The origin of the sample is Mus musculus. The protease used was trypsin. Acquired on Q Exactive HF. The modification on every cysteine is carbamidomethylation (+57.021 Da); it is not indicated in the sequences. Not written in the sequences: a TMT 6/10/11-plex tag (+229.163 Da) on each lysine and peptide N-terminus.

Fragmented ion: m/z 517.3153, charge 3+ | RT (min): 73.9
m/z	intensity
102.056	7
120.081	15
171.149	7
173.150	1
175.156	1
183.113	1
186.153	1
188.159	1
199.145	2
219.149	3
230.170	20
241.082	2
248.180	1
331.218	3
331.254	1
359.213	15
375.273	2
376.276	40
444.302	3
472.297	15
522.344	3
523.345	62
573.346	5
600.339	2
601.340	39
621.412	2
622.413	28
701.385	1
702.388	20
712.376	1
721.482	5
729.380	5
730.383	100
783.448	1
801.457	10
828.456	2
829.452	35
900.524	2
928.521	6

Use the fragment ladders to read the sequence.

Precursor record: m/z 517.3153 | charge 3+ | neutral mass 1548.924 Da.

Reading the y ions from the C-terminus, with water plus a proton (19.018) as the start:
y1 376.276: +357.258 = K(+229.16)
y2 523.345: +147.069 = F
y3 622.413: +99.068 = V
y4 721.482: +99.069 = V
Step from the last y ion to MH+: 828.45 = a gap of unknown composition

b series, N-terminal residue first, counted from a proton (1.007):
b1 359.213: +358.206 = E with the terminal +229.16
b2 472.297: +113.084 = L/I
b3 601.340: +129.043 = E
b4 730.383: +129.043 = E
b5 829.452: +99.069 = V
b6 928.521: +99.069 = V
From the end of the b ladder to the whole peptide (MH+, less water): 603.40 = a gap of unknown composition

The peptide matched here is ELEEVVVFK; its mass is calculated as 1548.917 Da. The mass differences alone cannot distinguish L from I.

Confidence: secure
Fragment ions:
102.056: imm(E)
120.081: imm(F)
171.149: internal-VV-CO
199.145: internal-VV
230.170: cleaved tag
331.218: a1
359.213: b1
376.276: y1
444.302: a2
472.297: b2
523.345: y2
573.346: a3
601.340: b3
622.413: y3
702.388: a4
712.376: b4-H2O
721.482: y4
730.383: b4
801.457: a5
829.452: b5
900.524: a6
928.521: b6